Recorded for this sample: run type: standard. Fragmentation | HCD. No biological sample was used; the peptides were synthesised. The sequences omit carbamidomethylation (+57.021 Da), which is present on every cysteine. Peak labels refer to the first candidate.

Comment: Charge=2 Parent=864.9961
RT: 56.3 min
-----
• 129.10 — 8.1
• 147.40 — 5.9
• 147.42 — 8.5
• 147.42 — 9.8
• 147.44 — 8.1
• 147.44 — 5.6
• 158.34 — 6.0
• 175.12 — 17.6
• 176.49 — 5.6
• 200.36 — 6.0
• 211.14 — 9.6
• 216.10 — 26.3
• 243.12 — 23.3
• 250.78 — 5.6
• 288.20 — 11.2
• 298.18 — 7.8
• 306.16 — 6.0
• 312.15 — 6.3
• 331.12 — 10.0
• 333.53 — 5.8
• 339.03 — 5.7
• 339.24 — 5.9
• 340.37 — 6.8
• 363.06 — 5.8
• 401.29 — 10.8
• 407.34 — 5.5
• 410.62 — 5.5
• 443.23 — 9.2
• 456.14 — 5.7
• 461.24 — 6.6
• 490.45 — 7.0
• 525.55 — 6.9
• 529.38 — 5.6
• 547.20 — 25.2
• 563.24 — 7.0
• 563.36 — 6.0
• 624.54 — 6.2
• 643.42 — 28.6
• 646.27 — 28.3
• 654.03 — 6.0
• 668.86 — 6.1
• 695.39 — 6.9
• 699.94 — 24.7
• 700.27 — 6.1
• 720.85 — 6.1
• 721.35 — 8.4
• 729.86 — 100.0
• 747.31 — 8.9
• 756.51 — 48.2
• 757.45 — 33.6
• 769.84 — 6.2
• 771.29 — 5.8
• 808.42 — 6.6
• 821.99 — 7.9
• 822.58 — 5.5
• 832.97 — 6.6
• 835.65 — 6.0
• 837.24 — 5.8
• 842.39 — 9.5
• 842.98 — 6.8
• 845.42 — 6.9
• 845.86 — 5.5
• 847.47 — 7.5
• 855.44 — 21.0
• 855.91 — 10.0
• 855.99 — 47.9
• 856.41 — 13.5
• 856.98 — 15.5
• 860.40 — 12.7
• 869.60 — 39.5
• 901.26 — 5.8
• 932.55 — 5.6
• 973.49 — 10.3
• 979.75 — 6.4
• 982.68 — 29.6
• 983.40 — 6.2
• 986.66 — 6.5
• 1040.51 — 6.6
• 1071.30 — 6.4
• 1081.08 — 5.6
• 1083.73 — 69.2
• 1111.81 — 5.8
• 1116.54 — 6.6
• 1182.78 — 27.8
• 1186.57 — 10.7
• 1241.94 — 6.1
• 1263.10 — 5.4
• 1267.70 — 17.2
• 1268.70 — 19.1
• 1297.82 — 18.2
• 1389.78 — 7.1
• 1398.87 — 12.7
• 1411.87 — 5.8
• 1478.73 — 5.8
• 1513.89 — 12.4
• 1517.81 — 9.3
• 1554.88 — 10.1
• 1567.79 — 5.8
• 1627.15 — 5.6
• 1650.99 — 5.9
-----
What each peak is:
y1 +R 175.12
y2 +L 288.20
y3 +L 401.29
y4 +K 529.38
y5 +N 643.42
y6 +L 756.51
y7 +I 869.60
y8 +L 982.68
y9 +T 1083.73
y10 +V 1182.78
y11 +D 1297.82
y12 +T 1398.87
y12++ 699.94
y13 +D 1513.89
y13++ 757.45
b2 +SQ 216.10
b3 +D 331.12
b5 +TD 547.20
b6 +V 646.27
b7 +T 747.31
b8 +L 860.40
b9 +I 973.49
b14 1554.88
b8-H2O 842.39
precursor-H2O++ 855.99
Hits: {"SQDTDVTLILNKLLR": "99%"}
PTMs: none
Elemental formula: C75H133N21O25
Monoisotopic mass: 1727.9781 Da
Precursor error: -0.3 ppm
Matched intensity: 47%
Bond coverage: 13 of 14
Precursor neutral mass: 1727.978 Da
Order taken from the database: S1-Q2